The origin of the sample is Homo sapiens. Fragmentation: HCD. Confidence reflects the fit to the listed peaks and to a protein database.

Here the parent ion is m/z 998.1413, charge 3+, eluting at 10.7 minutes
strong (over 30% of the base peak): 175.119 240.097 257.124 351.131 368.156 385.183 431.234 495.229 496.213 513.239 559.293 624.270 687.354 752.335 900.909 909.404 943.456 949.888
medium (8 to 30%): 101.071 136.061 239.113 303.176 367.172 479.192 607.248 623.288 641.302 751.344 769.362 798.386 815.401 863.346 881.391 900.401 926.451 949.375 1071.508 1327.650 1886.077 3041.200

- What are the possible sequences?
  QQQQQQQQQQQQQQQQQQQQQQR (99%)

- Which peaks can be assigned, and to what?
  a1 at 101.071, y1 at 175.119, b2-H2O at 239.113, b2-NH3 at 240.097, b2 at 257.124, y2 at 303.176, b3-H2O at 367.172, b3-NH3 at 368.156, b3 at 385.183, y3 at 431.234, b4-H2O at 495.229, b4-NH3 at 496.213, b4 at 513.239, y4 at 559.293, b5-H2O at 623.288, b5-NH3 at 624.270, b5 at 641.302, y5 at 687.354, b6-H2O at 751.344, b6-NH3 at 752.335, b6 at 769.362, y6-NH3 at 798.386, y6 at 815.401, y7-NH3 at 926.451, y7 at 943.456, y8 at 1071.508, y10 at 1327.650

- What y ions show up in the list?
  y1, y2, y3, y4, y5, y6, y7, y8 and y10.